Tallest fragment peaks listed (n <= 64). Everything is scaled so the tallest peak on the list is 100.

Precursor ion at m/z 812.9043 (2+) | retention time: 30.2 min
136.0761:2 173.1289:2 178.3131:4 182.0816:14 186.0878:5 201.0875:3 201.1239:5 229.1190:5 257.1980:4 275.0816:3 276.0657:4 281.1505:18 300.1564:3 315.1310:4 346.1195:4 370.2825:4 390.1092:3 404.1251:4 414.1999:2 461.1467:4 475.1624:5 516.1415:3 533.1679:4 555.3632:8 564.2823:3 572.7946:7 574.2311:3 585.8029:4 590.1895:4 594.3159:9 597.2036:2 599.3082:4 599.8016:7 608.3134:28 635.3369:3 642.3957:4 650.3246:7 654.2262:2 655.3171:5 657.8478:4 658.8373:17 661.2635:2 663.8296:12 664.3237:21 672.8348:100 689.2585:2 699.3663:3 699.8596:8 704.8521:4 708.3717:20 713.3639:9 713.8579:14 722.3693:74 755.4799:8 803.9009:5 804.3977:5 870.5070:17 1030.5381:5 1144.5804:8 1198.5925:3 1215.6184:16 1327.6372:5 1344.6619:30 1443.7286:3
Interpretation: KKLGQSLDC[Carbamidomethyl]NAEVY, 99%
Molecular formula: C69H113N19O24S
Error: +0.9 ppm
Share of listed intensity explained: 81%
Backbone bonds with an ion: 11 of 13
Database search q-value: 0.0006
Taxon: Homo sapiens
Residues the ladder does not order: G4-Q5
Interpreted peaks: imm Y 136.0761 | int SL-CO 173.1289 | y1 182.0816 | int GQ 186.0878 | int AE 201.0875 | int SL 201.1239 | int LD 229.1190 | b2 257.1980 | int C[Carbamidomethyl]N 275.0816 | int DC[Carbamidomethyl] 276.0657 | y2 281.1505 | int AEV 300.1564 | int NAE 315.1310 | int C[Carbamidomethyl]NA 346.1195 | b3 370.2825 | int DC[Carbamidomethyl]N 390.1092 | int NAEV 414.1999 | int DC[Carbamidomethyl]NA 461.1467 | int C[Carbamidomethyl]NAE 475.1624 | b5 555.3632 | b10-NH3 2+ 564.2823 | b10 2+ 572.7946 | b11-H2O 2+ 599.3082 | b11-NH3 2+ 599.8016 | b11 2+ 608.3134 | b6 642.3957 | b12-H2O 2+ 663.8296 | b12-NH3 2+ 664.3237 | b12 2+ 672.8348 | b13-H2O 2+ 713.3639 | b13-NH3 2+ 713.8579 | b13 2+ 722.3693 | b7 755.4799 | parent-H2O 2+ 803.9009 | parent-NH3 2+ 804.3977 | b8 870.5070 | b9 1030.5381 | b10 1144.5804 | b11-NH3 1198.5925 | b11 1215.6184 | b12-NH3 1327.6372 | b12 1344.6619 | b13 1443.7286

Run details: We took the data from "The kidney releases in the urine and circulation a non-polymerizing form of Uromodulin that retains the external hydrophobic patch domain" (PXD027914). Organism: Homo sapiens. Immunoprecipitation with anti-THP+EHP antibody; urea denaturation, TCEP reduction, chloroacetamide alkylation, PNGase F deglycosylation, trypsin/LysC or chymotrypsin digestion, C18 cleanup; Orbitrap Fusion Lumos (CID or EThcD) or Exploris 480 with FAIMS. Conditions of this sample: method: Orbitrap Fusion Lumos, chymotrypsin digest, EThcD. Proteins were subjected to digestion with chymotrypsin. Precursor fragmentation: HCD.